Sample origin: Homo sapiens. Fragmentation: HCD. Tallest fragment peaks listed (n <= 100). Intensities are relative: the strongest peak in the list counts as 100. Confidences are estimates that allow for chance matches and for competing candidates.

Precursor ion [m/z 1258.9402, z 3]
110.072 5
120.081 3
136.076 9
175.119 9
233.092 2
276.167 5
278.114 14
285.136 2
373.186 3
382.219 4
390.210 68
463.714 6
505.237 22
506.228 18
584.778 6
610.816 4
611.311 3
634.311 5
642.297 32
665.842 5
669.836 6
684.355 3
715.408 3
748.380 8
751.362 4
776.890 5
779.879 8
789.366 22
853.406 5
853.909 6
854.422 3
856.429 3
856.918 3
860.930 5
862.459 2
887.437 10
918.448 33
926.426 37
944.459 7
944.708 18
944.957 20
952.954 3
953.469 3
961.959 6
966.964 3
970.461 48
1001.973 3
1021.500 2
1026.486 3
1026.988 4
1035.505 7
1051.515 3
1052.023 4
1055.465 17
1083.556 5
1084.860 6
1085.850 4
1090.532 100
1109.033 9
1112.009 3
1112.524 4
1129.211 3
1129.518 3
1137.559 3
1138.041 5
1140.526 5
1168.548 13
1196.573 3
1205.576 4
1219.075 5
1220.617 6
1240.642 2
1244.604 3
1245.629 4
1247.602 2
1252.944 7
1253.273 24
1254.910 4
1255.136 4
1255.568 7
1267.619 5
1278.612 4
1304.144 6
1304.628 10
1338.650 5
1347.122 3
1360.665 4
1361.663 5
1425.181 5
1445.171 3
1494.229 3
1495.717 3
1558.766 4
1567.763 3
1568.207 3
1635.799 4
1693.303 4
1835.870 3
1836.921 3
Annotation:
- 110.072: immonium H
- 120.081: immonium F
- 136.076: immonium Y
- 175.119: y1+
- 276.167: y2+
- 278.114: b2+
- 285.136: HF internal
- 373.186: b3-H2O+
- 382.219: PQR internal
- 390.210: y3+
- 463.714: y7++
- 505.237: y4+
- 506.228: b4+
- 584.778: y9++
- 610.816: b10++
- 634.311: y10++
- 642.297: y5+
- 669.836: y11++
- 684.355: b11++
- 748.380: b12++
- 751.362: y12++
- 776.890: b13++
- 779.879: y13++
- 789.366: y6+
- 853.406: y14++
- 853.909: y14++ M+1
- 860.930: b15++
- 887.437: b7+
- 918.448: b16++
- 926.426: y7+
- 952.954: b17-H2O++
- 961.959: b17++
- 970.461: y16++
- 1026.486: b18-H2O++
- 1026.988: b18-NH3++
- 1035.505: b18++
- 1055.465: y8+
- 1083.556: b9+
- 1109.033: b19++
- 1112.009: y19++
- 1137.559: b20++
- 1140.526: y20++
- 1168.548: y9+
- 1219.075: b21++
- 1220.617: b10+
- 1252.944: precursor-H2O+++
- 1253.273: precursor-NH3+++
- 1267.619: y10+
- 1304.144: b23++
- 1338.650: y11+
- 1360.665: b24++
- 1425.181: b25++
- 1558.766: y13+
- 1635.799: b28++
- 1693.303: b29++
- 1835.870: b16+
Ranked matches:
1) YNLDPQRPVHFQGPADSFFGYAVLEHFHDNTR (0.99)
Chemical formula: C173H240N48O49
Share of listed intensity explained: 67%
Backbone bonds with an ion: 25 of 31
Protein match: Integrin alpha-9 (ITGA9, Q13797)
Residues: 30-61